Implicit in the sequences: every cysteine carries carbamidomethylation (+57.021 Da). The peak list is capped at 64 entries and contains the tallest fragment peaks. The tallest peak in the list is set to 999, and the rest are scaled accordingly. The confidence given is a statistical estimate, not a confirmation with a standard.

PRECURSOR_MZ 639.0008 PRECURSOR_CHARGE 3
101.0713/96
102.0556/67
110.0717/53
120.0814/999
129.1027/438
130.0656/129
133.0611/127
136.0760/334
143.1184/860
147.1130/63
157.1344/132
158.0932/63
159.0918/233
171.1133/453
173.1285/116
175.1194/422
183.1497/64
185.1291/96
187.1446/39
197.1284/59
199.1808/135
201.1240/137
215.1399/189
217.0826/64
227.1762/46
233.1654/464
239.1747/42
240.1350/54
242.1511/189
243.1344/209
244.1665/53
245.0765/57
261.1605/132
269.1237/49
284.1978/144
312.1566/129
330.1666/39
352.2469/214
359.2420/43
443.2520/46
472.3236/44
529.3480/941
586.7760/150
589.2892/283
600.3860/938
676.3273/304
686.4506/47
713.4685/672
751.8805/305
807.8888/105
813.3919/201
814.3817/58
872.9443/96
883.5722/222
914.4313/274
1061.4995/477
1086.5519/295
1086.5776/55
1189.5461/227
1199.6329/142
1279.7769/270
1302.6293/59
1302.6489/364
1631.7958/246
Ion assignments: y1 +R at 175.12, y4 +PMW at 589.29, y5 +S at 676.33, y6 +H at 813.39, y7 +T at 914.43, y8 +F at 1061.50, y9 +Q at 1189.55, y10 +L at 1302.65, y12^2 +SI at 751.88, y13 +E at 1631.80, y14^2 +L at 872.94, b2 +GI at 171.11, b3 +L at 284.20, y1-17 at 158.09, y9-17^2 at 586.78, y13-17^2 at 807.89, a2 at 143.12, SI-28 internal at 173.13, IL-28 internal at 199.18, SI internal at 201.12, LE-28 internal at 215.14, ES internal at 217.08, IL internal at 227.18, LQ internal at 242.15, LE internal at 243.13, LES-18 internal at 312.16, LES internal at 330.17, ILES internal at 443.25, Q immonium at 101.07, E immonium at 102.06, H immonium at 110.07, F immonium at 120.08, W immonium at 159.09
Rank 1: GILESILQFTHSPMWR (0.99)
Modifications: none
Elemental formula: C88H135N23O23S
Theoretical neutral mass: 1913.9822 Da
Precursor error: -0.8 ppm
Intensity explained: 55%
Protein match: Cilia- and flagella-associated protein 36 (Tb10.70.1130, Q38B23)
Protein positions: 5-20
Observed mass: 1913.981 Da

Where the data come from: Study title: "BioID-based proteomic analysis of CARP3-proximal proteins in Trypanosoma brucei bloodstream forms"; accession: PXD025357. Source species: Trypanosoma brucei. Sample conditions: material: cells; time: bloodstream form. Cleavage enzyme: trypsin. Spectra were acquired on Q Exactive. These are deconvoluted peaks, so an ion of higher charge, the precursor included, can appear at its 1+ m/z.